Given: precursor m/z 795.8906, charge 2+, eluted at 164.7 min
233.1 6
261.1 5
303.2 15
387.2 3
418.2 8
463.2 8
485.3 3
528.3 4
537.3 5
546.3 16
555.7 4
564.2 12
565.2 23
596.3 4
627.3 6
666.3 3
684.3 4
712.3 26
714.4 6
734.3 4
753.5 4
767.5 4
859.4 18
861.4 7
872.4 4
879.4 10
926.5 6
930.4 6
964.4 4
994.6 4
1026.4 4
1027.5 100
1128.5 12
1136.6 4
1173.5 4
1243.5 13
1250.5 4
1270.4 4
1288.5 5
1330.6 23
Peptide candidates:
1. FLSDTPAFFFDQR (prob. 99%)
Mods: none | Chemical formula: C76H103N17O21 | Theoretical neutral mass: 1589.7514 Da | Precursor error: +9.6 ppm | Share of listed intensity explained: 83% | Cleavages seen: 10 of 12 | Measured neutral mass: 1589.767 Da | Order taken from the database: F1-L2, Q12-R13
Annotation: [(1027.5, "y8"), (712.3, "y5"), (565.2, "y4"), (1330.6, "y11"), (859.4, "y6"), (546.3, "b5-H2O"), (303.2, "y2"), (1243.5, "y10"), (1128.5, "y9"), (564.2, "b5"), (879.4, "b8"), (418.2, "y3"), (463.2, "b4"), (861.4, "b8-H2O"), (930.4, "y7"), (233.1, "a2"), (714.4, "b7-H2O"), (1288.5, "b11"), (261.1, "b2"), (555.7, "y9-H2O(2+)"), (1026.4, "b9"), (1173.5, "b10"), (1270.4, "b11-H2O")]

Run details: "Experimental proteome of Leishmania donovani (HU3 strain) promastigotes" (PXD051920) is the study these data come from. Derived from Leishmania donovani. Mid-log promastigotes lysed in SDS/urea buffer; S-Trap trypsin digestion or short-run SDS-PAGE in-gel digestion with trypsin or chymotrypsin; C18 desalting; nanoLC (180 min gradient, C18) on LTQ-Orbitrap Velos Pro, top-20 DDA with dynamic exclusion. Sample conditions: strain: HU3; material: promastigote cells; time: mid-logarithmic growth phase; medium: RPMI with 10% fetal bovine serum and hemin. Proteolysis was carried out with trypsin. The instrument in this experiment was LTQ Orbitrap Velos. Fragment masses are of low resolution, good to about 0.5 m/z.